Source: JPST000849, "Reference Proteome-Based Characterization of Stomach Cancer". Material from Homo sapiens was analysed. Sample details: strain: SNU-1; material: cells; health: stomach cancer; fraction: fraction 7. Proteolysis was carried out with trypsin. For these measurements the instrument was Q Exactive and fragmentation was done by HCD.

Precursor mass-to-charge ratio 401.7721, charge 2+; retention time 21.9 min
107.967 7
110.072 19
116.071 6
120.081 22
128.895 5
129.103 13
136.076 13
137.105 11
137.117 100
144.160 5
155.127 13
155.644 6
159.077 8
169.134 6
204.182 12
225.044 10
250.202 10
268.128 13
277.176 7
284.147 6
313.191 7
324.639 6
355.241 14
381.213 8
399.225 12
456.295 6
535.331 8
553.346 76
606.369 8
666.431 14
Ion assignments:
155.127	y1 +K(+8)
355.241	y3 +SL
456.295	y4 +T
553.346	y5 +P
277.176	y5++
666.431	y6 +L
250.202	b2 +K(+8)L
535.331	b5 +PTS
137.117	y1-H2O
399.225	int LPTS
Putative peptide: K(+8)LPTSLK(+8)
Reliability: probable
Chemical formula: C24[13C]12H67N5[15N]4O10 | Precursor mass error: +0.2 ppm | Bonds covered: 6 of 6 | Stretches of unproven order: none